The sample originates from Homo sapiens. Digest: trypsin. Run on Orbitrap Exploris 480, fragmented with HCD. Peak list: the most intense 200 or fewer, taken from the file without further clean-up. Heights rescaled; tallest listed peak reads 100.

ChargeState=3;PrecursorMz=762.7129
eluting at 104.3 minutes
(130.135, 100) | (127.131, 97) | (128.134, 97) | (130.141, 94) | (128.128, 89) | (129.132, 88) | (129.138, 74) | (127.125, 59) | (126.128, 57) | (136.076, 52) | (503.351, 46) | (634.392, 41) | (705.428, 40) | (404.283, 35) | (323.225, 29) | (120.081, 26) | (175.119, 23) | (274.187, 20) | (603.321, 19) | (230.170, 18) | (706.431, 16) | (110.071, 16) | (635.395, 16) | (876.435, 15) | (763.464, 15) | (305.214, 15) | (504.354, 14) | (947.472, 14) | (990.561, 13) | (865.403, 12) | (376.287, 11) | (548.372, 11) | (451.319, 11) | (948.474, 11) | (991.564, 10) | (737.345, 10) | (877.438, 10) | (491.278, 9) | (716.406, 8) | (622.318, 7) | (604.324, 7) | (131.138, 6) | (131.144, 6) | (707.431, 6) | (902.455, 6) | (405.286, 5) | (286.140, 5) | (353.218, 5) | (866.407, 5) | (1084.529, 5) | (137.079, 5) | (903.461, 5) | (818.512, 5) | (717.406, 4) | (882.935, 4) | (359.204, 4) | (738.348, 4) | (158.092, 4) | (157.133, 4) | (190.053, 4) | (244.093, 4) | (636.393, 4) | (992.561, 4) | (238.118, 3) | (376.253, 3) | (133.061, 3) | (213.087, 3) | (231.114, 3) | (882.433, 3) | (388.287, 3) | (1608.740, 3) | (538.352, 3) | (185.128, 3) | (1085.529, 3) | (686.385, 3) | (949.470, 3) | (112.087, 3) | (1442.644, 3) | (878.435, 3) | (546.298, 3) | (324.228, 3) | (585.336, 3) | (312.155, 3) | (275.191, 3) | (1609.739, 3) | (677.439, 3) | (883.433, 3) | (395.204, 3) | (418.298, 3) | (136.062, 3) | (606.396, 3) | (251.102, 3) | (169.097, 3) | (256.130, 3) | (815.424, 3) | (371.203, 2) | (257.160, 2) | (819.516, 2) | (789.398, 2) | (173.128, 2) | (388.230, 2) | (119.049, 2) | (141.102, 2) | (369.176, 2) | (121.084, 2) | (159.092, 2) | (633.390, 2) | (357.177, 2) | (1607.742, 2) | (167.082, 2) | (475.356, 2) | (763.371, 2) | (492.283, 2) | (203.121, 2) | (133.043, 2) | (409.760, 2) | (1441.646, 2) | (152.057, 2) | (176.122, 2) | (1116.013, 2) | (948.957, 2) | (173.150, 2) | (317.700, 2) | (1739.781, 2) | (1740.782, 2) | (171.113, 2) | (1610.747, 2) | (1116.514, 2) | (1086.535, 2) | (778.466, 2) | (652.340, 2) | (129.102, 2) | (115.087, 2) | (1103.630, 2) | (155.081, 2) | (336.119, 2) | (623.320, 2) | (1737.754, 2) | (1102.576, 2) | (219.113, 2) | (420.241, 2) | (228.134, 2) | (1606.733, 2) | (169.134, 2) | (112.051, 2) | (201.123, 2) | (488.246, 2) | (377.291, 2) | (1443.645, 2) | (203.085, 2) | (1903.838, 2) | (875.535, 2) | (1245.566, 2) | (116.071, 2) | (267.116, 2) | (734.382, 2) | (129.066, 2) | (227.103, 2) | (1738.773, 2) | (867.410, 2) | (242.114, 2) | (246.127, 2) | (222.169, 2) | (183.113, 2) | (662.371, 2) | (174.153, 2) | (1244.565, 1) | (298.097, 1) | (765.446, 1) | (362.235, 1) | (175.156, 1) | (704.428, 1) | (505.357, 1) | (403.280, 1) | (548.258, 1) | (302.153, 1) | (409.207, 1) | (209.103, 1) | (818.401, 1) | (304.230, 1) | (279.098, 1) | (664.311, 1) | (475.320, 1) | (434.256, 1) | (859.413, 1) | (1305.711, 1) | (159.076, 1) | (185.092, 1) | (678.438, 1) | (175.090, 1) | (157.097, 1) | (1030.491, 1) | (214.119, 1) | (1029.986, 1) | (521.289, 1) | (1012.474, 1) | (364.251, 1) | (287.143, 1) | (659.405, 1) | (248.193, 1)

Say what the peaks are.
130.135 (tag reporter), 127.131 (tag reporter), 128.134 (tag reporter), 130.141 (tag reporter), 128.128 (tag reporter), 129.132 (tag reporter), 129.138 (tag reporter), 127.125 (tag reporter), 126.128 (tag reporter), 120.081 (imm F), 175.119 (y1), 274.187 (y2), 305.214 (intact tag), 865.403 (b5), 737.345 (b4), 491.278 (b2), 622.318 (b3), 131.138 (tag reporter), 131.144 (tag reporter), 902.455 (y8), 866.407 (b5 13C), 903.461 (y8 13C), 738.348 (b4 13C), 158.092 (y1-17), 376.253 (b1), 686.385 (y6), 112.087 (imm R-17), 585.336 (y5), 275.191 (y2 13C), 815.424 (y7), 371.203 (y3-18), 257.160 (y2-17), 121.084 (imm F 13C), 492.283 (b2 13C), 176.122 (y1 13C), 623.320 (b3 13C), 1102.576 (y10), 867.410 (b5 13C2), 1012.474 (b6)

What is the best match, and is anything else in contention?
[TMTpro]-ADMDQFTASISETPVDVR (confident)